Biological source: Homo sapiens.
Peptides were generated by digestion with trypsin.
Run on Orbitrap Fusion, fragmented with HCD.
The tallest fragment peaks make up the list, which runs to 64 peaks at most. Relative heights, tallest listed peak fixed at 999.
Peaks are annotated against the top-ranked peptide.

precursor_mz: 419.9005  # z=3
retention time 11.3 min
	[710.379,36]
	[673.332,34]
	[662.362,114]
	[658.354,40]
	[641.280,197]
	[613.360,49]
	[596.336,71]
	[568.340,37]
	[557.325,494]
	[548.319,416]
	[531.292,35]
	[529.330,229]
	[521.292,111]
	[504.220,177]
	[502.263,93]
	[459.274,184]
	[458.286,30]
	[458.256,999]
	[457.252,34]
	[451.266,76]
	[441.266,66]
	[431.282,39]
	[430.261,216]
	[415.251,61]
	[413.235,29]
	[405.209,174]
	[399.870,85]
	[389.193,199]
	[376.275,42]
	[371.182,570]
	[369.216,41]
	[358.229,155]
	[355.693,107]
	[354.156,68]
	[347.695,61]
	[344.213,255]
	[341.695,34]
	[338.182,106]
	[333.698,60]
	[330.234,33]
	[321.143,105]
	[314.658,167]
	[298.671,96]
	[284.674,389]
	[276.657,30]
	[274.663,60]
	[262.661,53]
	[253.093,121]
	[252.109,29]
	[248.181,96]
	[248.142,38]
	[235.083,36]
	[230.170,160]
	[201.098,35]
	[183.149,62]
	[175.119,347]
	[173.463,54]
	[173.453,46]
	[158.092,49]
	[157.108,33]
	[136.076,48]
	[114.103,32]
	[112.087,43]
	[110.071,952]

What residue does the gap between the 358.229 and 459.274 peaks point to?
The match is threonine (T): gap 101.045, residue mass 101.048.

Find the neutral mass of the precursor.
1256.680 Da. Working: subtract the proton mass 1.00728 from the m/z, then multiply by 3.

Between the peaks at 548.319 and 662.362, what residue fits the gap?
The gap is 114.043, which matches asparagine (N), residue mass 114.043.

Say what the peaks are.
| m/z | ion |
|---|---|
| 175.119 | y1 +R |
| 338.182 | y2 +Y |
| 451.266 | y3 +I |
| 548.319 | y4 +P |
| 274.663 | y4 2+ |
| 662.362 | y5 +N |
| 358.229 | b1 +(+229.16)-Q |
| 459.274 | b2 +T |
| 596.336 | b3 +H |
| 298.671 | b3 2+ |
| 710.379 | b4 +N |
| 355.693 | b4 2+ |
| 157.108 | y1-H2O |
| 158.092 | y1-NH3 |
| 531.292 | y4-NH3 |
| 441.266 | b2-H2O |
| 330.234 | a1 |
| 431.282 | a2 |
| 568.340 | a3 |
| 110.071 | imm. H |
| 112.087 | imm. R-NH3 |
| 136.076 | imm. Y |
| 230.170 | intact tag |

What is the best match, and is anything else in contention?
(+229.16)-QTHNPIYR (almost certain, 99%)

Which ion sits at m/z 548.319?
That peak, m/z 548.319, is y4: the last 4 residues (PIYR), charge 1+.

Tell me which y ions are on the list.
y1, y2, y3, y4 and y5.

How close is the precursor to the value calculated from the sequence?
The calculated m/z equals 419.9016; accordingly, the error equals -2.5 ppm.

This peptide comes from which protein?
Mannosyl-oligosaccharide 1,2-alpha-mannosidase IC (MAN1C1, Q9NR34), residues 535 to 542.